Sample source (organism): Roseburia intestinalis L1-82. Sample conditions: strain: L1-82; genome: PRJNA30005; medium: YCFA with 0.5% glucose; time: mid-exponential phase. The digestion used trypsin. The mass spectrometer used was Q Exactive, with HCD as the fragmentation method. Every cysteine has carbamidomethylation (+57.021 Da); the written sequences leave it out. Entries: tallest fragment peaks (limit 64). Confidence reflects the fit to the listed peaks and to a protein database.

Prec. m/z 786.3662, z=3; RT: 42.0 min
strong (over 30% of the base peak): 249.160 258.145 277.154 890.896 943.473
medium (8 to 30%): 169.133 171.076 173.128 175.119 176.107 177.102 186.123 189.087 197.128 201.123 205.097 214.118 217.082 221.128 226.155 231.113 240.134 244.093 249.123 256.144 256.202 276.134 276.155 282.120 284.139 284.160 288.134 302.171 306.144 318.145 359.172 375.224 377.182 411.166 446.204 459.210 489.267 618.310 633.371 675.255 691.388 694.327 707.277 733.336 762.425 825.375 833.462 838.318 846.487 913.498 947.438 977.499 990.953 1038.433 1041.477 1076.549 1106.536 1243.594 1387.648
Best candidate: AGFTSIMFDGSHYPIDENVEK
Reliability: near certain, 99%
Lower-ranked matches: none
Calculated monoisotopic mass: 2356.0682 Da
Protein: Fructose-1,6-bisphosphate aldolase, class II (fba, C7G5D8)
Position in protein: 97-117
Organism: Roseburia intestinalis
Annotation:
258.145  y2-H2O+
276.134  b3+
276.155  y2+
282.120  internal GSH
284.160  internal TSI-H2O
288.134  internal GFT-H2O
302.171  internal TSI
306.144  internal GFT
359.172  b4-H2O+
375.224  y3+
377.182  b4+
446.204  b5-H2O+
489.267  y4+
618.310  y5+
694.327  y12++
733.336  y6+
825.375  y14++
890.896  y15++
943.473  y8+
947.438  y16++
990.953  y17++
1106.536  y9+
1243.594  y10+
1387.648  y12+